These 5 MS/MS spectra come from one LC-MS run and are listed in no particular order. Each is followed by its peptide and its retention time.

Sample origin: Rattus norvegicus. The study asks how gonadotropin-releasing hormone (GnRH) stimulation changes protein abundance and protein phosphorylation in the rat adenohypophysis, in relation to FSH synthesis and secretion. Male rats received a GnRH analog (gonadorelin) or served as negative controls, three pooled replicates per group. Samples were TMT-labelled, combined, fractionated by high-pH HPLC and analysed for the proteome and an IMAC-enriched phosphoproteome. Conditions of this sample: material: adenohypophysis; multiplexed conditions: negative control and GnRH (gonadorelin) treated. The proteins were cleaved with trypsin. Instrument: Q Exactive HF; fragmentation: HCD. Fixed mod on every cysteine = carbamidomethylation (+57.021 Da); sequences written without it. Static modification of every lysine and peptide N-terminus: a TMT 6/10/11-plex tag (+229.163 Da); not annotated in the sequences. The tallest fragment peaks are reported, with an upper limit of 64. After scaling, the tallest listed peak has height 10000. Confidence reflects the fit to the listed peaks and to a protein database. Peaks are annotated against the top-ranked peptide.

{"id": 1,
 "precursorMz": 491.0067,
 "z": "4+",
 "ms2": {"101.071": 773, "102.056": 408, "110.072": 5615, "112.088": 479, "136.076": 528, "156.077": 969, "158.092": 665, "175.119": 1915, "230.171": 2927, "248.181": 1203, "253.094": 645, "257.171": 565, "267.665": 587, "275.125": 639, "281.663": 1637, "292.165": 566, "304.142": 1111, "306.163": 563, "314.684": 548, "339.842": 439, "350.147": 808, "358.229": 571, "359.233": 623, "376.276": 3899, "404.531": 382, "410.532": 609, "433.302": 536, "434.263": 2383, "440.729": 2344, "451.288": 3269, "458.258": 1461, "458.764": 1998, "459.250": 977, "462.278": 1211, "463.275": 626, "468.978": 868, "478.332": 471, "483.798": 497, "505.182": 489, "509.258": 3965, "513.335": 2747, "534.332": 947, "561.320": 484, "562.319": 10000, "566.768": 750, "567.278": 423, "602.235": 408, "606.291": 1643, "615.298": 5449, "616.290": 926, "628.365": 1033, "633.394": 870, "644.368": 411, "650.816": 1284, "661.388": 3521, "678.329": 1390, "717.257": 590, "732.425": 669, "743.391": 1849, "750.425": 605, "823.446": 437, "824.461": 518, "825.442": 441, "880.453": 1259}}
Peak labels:
376.28 y1 +K
513.34 y2 +H
257.17 y2++
628.37 y3 +D
314.68 y3++
743.39 y4 +N(+0.98)
880.45 y5 +H
440.73 y5++
509.26 y6++ +H
339.84 y6+++
566.77 y7++ +D
615.30 y8++ +P
410.53 y8+++
650.82 y9++ +A
434.26 b2 +GF
562.32 b3 +Q
661.39 b4 +V
732.43 b5 +A
606.29 y8-H2O++
644.37 b4-NH3
633.39 a4
253.09 internal DH
275.13 internal HH
350.15 internal PDH
505.18 internal DHHN(+0.98)
602.24 internal PDHHN(+0.98)
717.26 internal PDHHN(+0.98)D
101.07 imm(Q)
110.07 imm(H)
230.17 whole tag
Candidates:
1. GFQVAPDHHN(+0.98)DHK - 99%
Recorded at 17.5 min

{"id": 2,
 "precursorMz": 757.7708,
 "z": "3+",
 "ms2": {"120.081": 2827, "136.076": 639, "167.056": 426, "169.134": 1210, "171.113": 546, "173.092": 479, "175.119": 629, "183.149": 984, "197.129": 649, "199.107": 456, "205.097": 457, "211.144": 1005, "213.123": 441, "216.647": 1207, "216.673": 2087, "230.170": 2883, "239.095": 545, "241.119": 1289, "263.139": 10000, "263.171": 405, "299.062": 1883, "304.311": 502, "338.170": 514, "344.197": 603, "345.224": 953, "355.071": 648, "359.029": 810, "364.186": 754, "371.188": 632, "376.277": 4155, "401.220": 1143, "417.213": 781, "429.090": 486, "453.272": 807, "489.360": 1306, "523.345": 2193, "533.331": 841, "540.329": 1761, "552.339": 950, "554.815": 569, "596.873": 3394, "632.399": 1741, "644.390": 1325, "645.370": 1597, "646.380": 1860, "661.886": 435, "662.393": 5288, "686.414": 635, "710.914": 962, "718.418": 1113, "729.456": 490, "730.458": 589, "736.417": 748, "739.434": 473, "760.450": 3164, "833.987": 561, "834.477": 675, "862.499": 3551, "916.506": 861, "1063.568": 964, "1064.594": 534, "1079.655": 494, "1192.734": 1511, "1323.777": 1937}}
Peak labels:
263.14 y2 +PF
364.19 y3 +T
1079.66 b5
540.33 b5++
1192.73 b6 +I
596.87 b6++
1323.78 b7 +M
662.39 b7++
710.91 b8++ +P
760.45 b9++ +V
833.99 b10++ +F
862.50 b11++ +G
417.21 y4-H2O
169.13 internal PV-CO
171.11 internal GI
173.09 internal AT
197.13 internal PV
199.11 internal TP
205.10 internal FG
344.20 internal PVF
401.22 internal PVFG
120.08 imm(F)
136.08 imm(Y)
230.17 whole tag
Candidates:
1. KYETVIMPVFGIATPF - 99%
Recorded at 56.7 min

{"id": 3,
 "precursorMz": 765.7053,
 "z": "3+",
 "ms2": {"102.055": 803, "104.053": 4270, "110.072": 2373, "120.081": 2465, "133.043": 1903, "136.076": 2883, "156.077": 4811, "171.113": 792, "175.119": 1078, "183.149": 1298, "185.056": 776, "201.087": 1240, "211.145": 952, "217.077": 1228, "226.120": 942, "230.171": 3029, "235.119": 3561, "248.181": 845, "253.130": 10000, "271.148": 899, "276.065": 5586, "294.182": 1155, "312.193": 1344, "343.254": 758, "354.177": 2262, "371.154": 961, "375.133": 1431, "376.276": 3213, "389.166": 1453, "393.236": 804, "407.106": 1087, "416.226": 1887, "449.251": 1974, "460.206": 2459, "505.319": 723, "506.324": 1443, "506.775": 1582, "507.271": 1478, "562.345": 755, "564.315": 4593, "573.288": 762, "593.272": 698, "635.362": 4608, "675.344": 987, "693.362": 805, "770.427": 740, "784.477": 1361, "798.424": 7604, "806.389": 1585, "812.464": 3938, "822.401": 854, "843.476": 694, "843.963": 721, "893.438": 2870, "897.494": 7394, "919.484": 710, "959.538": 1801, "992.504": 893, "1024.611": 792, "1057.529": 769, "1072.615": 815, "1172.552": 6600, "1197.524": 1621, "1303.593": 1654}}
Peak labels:
156.08 y1 +H
253.13 y2 +P
354.18 y3 +T
564.32 y5 +PI
693.36 y6 +E
822.40 y7 +E
893.44 y8 +A
992.50 y9 +V
393.24 b1 +Y
635.36 b3 +IE
798.42 b4 +Y
897.49 b5 +V
1057.53 b6 +C
1172.55 b7 +D
1303.59 b8 +M
235.12 y2-H2O
449.25 y4-H2O
675.34 y6-H2O
770.43 a4
171.11 internal VA
183.15 internal PI-CO
201.09 internal AE
211.15 internal PI
276.07 internal CD
294.18 internal PIT-H2O
312.19 internal PIT
375.13 internal VCD
407.11 internal CDM
102.06 imm(E)
104.05 imm(M)
110.07 imm(H)
133.04 imm(C(cam))
136.08 imm(Y)
230.17 whole tag
Candidates:
1. YIEYVCDMVAEEPITPH - 99%
Recorded at 49.7 min

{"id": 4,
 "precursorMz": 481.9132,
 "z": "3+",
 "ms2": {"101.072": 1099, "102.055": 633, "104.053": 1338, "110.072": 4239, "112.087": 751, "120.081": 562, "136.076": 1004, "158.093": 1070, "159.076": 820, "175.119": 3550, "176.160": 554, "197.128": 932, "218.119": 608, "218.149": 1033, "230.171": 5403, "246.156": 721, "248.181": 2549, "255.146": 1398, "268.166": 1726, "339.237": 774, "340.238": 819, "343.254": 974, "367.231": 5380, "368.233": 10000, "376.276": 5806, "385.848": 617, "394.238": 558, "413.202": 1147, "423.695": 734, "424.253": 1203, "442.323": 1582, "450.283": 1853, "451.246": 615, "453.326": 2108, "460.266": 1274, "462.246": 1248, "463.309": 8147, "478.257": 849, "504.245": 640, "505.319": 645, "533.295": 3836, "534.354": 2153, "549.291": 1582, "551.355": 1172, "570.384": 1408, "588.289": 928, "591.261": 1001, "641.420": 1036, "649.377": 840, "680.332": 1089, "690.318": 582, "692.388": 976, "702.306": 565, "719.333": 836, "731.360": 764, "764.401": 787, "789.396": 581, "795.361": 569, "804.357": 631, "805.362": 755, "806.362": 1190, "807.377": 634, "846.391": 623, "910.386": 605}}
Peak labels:
376.28 y1 +K
463.31 y2 +S
649.38 y4 +N(+0.98)A
764.40 y5 +D
478.26 b2 +M(+15.99)T
549.29 b3 +A
680.33 b4 +M
795.36 b5 +D
910.39 b6 +N(+0.98)
731.36 b5-CH4SO
846.39 b6-CH4SO
104.05 imm(M)
230.17 whole tag
Candidates:
1. M(+15.99)TAMDN(+0.98)ASK - 95%
Recorded at 18.9 min

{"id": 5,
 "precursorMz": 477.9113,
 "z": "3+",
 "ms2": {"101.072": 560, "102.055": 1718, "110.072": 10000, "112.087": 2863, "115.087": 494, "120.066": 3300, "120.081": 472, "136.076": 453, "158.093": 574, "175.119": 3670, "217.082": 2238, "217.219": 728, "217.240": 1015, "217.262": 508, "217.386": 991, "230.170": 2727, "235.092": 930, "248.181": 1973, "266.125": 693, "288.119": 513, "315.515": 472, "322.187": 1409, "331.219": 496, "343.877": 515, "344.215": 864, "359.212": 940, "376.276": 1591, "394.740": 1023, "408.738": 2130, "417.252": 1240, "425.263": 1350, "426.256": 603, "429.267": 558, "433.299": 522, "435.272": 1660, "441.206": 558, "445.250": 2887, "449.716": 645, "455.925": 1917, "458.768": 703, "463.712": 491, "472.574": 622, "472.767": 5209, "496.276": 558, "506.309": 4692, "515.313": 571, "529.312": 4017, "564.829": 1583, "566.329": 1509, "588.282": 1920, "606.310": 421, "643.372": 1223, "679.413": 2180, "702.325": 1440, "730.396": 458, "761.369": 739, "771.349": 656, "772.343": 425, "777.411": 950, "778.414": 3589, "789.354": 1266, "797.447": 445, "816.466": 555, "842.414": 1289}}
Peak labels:
175.12 y1 +R
435.27 y3 +FI
506.31 y4 +A
643.37 y5 +H
322.19 y5++
730.40 y6 +S
344.22 b1 +N
588.28 b3 +EN(+0.98)
702.33 b4 +N
789.35 b5 +S
463.71 b6++ +H
158.09 y1-NH3
771.35 b5-H2O
772.34 b5-NH3
102.06 imm(E)
110.07 imm(H)
112.09 imm(R-NH3)
120.08 imm(F)
230.17 whole tag
Candidates:
1. NEN(+0.98)NSHAFIR - 90%
2. N(+0.98)ENNSHAFIR - 5%
Recorded at 17.9 min